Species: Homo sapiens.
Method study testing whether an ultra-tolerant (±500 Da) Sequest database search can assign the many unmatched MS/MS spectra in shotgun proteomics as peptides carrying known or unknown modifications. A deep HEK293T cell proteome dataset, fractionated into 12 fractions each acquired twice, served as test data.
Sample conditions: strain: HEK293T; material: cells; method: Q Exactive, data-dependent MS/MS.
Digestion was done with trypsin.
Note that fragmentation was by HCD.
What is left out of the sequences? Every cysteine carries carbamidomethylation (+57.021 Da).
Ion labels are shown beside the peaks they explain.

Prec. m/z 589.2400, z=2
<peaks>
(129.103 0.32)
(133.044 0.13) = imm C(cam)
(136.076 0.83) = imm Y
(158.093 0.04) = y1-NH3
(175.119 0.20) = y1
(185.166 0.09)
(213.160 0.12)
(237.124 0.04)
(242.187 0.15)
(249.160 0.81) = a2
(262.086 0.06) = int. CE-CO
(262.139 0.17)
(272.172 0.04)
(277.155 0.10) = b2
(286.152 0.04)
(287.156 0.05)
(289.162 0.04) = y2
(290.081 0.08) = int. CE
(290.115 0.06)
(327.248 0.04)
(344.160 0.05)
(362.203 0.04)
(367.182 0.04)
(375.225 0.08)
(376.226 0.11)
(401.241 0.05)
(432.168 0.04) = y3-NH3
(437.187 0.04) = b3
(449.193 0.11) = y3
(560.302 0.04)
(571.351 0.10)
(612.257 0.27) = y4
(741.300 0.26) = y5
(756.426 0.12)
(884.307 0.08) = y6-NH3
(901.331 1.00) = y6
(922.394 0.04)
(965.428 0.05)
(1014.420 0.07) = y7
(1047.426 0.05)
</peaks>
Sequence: YICEYCNR
Estimated confidence: good, 90%
Modified residues: only the fixed ones; Molecular formula: C49H72N14O16S2; Calculated monoisotopic mass: 1176.4692 Da; Error: -3.2 ppm; Precursor neutral mass: 1176.465 Da